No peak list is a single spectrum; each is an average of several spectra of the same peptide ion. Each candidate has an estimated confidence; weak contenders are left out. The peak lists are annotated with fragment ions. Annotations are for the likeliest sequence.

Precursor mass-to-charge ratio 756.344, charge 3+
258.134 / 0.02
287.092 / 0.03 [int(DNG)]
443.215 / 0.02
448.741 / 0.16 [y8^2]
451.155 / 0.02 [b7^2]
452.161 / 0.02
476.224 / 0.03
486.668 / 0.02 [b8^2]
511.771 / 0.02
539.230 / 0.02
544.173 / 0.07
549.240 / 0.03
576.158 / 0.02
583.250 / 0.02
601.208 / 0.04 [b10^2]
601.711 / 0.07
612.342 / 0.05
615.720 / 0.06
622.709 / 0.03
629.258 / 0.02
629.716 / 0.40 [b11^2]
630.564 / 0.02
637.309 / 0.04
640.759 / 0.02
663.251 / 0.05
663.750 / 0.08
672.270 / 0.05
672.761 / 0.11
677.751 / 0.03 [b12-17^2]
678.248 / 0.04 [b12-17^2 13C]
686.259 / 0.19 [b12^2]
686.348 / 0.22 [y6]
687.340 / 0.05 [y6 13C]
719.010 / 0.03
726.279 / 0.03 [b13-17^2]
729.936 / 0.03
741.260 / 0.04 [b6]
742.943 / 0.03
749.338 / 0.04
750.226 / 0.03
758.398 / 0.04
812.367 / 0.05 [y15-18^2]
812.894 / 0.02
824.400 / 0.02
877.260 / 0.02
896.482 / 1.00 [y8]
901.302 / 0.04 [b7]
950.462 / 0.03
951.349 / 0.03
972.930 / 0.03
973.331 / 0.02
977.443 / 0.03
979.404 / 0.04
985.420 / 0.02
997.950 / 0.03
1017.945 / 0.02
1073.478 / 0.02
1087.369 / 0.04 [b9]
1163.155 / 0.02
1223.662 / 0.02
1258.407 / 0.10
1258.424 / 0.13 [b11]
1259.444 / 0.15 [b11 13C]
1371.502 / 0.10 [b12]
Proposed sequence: HMIEDDC(+57.02)ADNGIPLPNVNSR (90%)
Modifications: carbamidomethylation on C7
Share of listed intensity explained: 64%
Residues the ladder does not order: H1-D6, P13-L14, P15-R20

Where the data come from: Sample from Zea mays. Fragmentation method: CID.